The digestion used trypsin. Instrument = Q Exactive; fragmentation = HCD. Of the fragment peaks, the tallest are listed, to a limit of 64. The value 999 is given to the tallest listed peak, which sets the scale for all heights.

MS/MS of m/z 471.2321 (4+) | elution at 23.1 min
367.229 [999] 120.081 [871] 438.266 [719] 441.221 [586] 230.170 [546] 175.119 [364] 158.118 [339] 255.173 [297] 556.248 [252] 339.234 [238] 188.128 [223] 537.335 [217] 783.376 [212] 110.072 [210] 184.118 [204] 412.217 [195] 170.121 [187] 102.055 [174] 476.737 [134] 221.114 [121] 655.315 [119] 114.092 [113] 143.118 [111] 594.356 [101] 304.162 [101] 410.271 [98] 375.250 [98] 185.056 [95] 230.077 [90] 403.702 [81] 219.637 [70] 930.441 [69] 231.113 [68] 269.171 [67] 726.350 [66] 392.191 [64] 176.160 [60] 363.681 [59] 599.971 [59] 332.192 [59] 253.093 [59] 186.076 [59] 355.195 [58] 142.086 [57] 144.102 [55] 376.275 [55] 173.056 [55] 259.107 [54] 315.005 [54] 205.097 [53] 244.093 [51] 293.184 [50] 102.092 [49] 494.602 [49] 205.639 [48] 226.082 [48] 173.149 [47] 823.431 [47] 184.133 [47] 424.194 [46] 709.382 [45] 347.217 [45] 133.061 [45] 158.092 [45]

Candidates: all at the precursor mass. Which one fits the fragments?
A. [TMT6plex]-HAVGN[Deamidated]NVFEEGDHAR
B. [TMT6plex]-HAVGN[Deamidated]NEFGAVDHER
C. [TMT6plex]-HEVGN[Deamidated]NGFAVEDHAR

The answer is [TMT6plex]-HAVGN[Deamidated]NEFGAVDHER, option B. The counts of b and y ions that match are 12 for A, 23 for B and 6 for C.

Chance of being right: 0.95
Fragment assignments:
102.055: immonium E
110.072: immonium H
120.081: immonium F
158.092: y1-NH3
173.056: internal-GN[Deamidated]
175.119: y1
184.118: b1²⁺
205.097: internal-FG
219.637: b2²⁺
221.114: y3²⁺
226.082: internal-NE-H2O
230.077: internal-N[Deamidated]N
230.170: tag ion
244.093: internal-NE
253.093: internal-DH
269.171: b3²⁺
304.162: y2
339.234: a1
355.195: b5²⁺
363.681: y6²⁺
367.229: b1
392.191: y7²⁺
403.702: b6-NH3²⁺
410.271: a2
412.217: b6²⁺
424.194: y3-NH3
438.266: b2
441.221: y3
476.737: b7²⁺
537.335: b3
556.248: y4
594.356: b4
655.315: y5
709.382: b5
726.350: y6
783.376: y7
823.431: b6
930.441: y8